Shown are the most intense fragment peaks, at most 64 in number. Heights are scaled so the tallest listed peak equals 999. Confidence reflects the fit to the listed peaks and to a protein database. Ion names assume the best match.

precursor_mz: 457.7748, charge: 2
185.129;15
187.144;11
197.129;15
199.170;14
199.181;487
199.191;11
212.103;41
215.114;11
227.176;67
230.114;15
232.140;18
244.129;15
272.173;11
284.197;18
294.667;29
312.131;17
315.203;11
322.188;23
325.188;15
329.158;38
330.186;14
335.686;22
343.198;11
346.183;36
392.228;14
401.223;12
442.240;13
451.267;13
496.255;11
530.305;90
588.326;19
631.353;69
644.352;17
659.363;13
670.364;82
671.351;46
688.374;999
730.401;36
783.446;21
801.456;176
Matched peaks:
232.140: y2 +GR
346.183: y3 +N
530.305: y5 +AL
631.353: y6 +T
688.374: y7 +G
801.456: y8 +I
227.176: b2 +II
284.197: b3 +G
215.114: y2-NH3
329.158: y3-NH3
442.240: y4-NH3
670.364: y7-H2O
671.351: y7-NH3
335.686: y7-H2O 2+
783.446: y8-H2O
392.228: y8-H2O 2+
199.181: a2
185.129: internal AL
212.103: internal GTA-H2O
230.114: internal GTA
343.198: internal IGTA
Leading candidate: IIGTALNGR, probability 0.99
Monoisotopic mass: 913.5345 Da; Error: +0.6 ppm; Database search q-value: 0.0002; Protein match: Thioesterase domain-containing protein (CT2140, Q8KAL6); Location: 112-120

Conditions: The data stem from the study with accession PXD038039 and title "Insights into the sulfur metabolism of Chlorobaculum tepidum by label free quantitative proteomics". Biological source: Chlorobaculum tepidum TLS. Experimental condition: material: extracellular sulfur globules; time: 20 hours post incubation. Digestion: trypsin. Peptide fragmentation: HCD.